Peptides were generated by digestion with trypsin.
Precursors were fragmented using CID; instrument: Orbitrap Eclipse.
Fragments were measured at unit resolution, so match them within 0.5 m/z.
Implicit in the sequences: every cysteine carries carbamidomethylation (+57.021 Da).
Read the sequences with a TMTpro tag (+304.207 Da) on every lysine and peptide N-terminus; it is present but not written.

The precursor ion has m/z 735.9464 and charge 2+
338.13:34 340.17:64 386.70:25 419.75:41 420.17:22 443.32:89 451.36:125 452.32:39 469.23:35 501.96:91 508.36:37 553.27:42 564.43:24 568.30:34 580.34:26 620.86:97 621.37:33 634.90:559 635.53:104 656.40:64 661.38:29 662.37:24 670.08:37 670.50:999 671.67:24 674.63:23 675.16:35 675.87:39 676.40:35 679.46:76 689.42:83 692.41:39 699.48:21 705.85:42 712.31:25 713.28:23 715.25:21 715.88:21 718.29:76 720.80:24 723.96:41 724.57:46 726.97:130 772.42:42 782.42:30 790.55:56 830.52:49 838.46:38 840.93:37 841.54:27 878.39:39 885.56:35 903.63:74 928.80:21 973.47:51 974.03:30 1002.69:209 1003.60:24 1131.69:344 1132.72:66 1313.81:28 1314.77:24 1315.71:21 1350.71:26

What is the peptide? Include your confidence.
1) SALITLVEHAL - firm, 99%

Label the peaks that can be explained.
670.50 → b10²⁺
634.90 → b9²⁺
1131.69 → b8
1002.69 → b7
726.97 → prec-H2O²⁺
451.36 → y4-H2O
689.42 → b4
903.63 → b6
1132.72 → b8+i
340.17 → y3
790.55 → b5
772.42 → b5-H2O
452.32 → y4-H2O+i
885.56 → b6-H2O
469.23 → y4
568.30 → y5
782.42 → y7
1003.60 → b7+i